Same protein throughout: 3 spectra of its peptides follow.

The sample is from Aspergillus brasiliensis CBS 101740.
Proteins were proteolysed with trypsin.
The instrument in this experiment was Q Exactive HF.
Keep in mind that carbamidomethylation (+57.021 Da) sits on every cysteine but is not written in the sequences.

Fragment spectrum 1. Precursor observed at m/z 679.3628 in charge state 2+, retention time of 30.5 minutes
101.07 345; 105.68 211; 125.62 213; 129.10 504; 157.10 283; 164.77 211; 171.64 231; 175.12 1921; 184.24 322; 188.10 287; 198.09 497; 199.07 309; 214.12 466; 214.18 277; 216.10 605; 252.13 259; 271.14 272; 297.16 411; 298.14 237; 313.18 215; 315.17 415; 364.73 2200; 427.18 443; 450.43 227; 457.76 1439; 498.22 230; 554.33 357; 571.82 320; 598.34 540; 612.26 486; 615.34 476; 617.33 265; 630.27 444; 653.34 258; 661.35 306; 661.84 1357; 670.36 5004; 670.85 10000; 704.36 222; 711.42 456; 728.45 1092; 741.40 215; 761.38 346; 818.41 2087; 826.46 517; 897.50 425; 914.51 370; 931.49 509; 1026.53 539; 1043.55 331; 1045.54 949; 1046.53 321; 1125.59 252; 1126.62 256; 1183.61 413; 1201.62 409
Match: GVGVNIGGSGQSAVR
Reliability: 99%
Peak identities:
101.07  immonium Q
129.10  a2+
157.10  b2+
175.12  y1+
214.12  b3+
271.14  GVN internal
313.18  b4+
617.33  y6+
670.36  p-H2O++
670.85  p-NH3++
704.36  y7+
761.38  y8+
818.41  y9+
931.49  y10+
1045.54  y11+
1183.61  b14+
1201.62  y13+
Probable second peptide in the scan: QSVEADINGLRR (2+, m/z 679.36): b2+ 216.10, b3+ 315.17, b6+ 630.27, y6+ 728.45, y8+ 914.51, y9+ 1043.55

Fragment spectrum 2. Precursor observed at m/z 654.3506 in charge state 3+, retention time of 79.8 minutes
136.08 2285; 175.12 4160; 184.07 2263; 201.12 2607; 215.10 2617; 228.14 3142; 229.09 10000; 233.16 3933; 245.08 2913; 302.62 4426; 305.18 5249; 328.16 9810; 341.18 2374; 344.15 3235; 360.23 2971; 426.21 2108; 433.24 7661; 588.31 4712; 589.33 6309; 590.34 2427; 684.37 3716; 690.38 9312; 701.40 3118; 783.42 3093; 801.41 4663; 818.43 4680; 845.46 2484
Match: NNVLFIVDEVQTGVGATGK
Reliability: 99%
Peak identities:
228.14  VQ internal
229.09  b2+
245.08  DE internal
305.18  y3+
328.16  b3+
344.15  VDE internal
360.23  VLF internal
433.24  y5+
588.31  b5+
589.33  y7+
684.37  b6-NH3+
690.38  y8+
701.40  b6+
801.41  y9-NH3+
818.43  y9+

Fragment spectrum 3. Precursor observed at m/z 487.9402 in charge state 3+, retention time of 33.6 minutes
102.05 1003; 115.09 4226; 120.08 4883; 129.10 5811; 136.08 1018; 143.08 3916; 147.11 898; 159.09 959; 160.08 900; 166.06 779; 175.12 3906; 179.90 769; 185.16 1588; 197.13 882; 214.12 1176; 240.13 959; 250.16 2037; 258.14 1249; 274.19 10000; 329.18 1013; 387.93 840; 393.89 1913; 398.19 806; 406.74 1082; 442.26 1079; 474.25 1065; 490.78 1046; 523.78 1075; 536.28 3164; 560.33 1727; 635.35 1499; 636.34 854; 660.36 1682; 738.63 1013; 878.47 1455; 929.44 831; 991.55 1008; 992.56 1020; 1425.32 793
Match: AAAEKLDKVFDVR
Reliability: 99%
Peak identities:
102.05  immonium E
115.09  a2+
120.08  immonium F
143.08  b2+
175.12  y1+
214.12  b3+
240.13  EK-H2O internal
258.14  EK internal
274.19  y2+
329.18  AEK internal
536.28  y4+
560.33  y9++
635.35  y5+
660.36  y11++
878.47  y7+
991.55  y8+
992.56  y8+ iso1

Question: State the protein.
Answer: 4-aminobutyrate aminotransferase (ASPBRDRAFT_133004, A0A1L9UAE8).

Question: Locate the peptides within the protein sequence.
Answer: AAAEKLDKVFDVR (57-69), NNVLFIVDEVQTGVGATGK (318-336), GVGVNIGGSGQSAVR (458-472).

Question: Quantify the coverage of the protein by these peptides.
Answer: Sequence coverage: 47/498 residues, 9%.